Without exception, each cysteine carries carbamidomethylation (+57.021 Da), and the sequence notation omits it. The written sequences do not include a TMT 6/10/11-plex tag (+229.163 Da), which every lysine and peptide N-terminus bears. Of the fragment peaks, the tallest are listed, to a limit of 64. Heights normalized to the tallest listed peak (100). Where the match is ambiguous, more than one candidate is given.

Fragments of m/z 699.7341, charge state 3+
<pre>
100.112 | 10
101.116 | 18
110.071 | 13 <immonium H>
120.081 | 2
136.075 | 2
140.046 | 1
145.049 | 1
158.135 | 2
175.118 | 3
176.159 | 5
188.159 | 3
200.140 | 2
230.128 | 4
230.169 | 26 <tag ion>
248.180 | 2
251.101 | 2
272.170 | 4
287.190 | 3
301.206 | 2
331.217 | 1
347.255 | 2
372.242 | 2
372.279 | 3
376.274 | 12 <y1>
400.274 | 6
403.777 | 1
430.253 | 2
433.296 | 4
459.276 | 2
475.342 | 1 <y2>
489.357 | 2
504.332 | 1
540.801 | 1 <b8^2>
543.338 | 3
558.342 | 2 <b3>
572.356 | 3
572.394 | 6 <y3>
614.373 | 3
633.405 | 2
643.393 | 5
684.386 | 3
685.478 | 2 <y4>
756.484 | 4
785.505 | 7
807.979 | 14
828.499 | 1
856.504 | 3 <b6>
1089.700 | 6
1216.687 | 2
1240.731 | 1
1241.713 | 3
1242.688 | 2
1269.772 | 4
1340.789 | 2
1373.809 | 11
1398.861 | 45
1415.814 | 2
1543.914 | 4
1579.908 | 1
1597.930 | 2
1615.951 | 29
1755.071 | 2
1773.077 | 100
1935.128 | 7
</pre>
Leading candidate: SLQIGQHSGSSTLPVK 80%

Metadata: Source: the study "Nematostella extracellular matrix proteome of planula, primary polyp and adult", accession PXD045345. The sample analysed here came from Nematostella vectensis. Mesoglea decellularized with N-lauryl-sarcosinate and water washes; proteins solubilized in 1 M DTT at 90 °C, TCA precipitated, SP3 trypsin digestion, TMT10plex labelling pooled as TMT9plex, offline high pH RP fractionation, LC-MS/MS on Q Exactive. The protein sample was treated with trypsin for digestion. What were the spectra measured on? Q Exactive.